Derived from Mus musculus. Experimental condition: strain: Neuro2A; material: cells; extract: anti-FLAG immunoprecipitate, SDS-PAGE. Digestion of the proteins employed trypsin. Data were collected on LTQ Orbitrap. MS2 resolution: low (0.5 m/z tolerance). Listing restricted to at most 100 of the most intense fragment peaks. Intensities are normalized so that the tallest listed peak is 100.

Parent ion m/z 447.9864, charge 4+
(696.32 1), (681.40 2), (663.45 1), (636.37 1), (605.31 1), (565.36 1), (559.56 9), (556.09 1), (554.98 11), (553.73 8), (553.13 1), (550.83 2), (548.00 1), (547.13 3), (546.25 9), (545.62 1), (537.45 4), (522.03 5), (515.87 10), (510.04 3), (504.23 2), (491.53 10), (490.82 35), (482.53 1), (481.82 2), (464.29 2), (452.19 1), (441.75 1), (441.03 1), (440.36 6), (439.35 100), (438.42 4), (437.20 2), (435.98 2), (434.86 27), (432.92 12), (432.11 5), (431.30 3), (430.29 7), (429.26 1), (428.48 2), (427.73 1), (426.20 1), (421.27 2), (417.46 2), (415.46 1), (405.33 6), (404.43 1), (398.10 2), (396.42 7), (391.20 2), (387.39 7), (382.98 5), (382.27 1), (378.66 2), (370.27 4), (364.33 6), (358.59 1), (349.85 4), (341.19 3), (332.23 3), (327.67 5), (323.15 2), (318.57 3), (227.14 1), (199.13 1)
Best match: ILHESTQTDKALYNR [near certain, 99%]
PTMs: none
Calculated mass: 1787.9166 Da
Precursor mass error: -0.1 ppm
Intensity explained: 24%
Cleavages seen: 5 of 14
Protein: Monofunctional C1-tetrahydrofolate synthase, mitochondrial (Mthfd1l, Q3V3R1)
Precursor neutral mass: 1787.916 Da
What each peak is:
364.33,b3
405.33,b7^2
432.92,y11^3
490.82,y8^2
546.25,y9-17^2 or y9-18^2
554.98,y9^2
559.56,y14^3
681.40,b6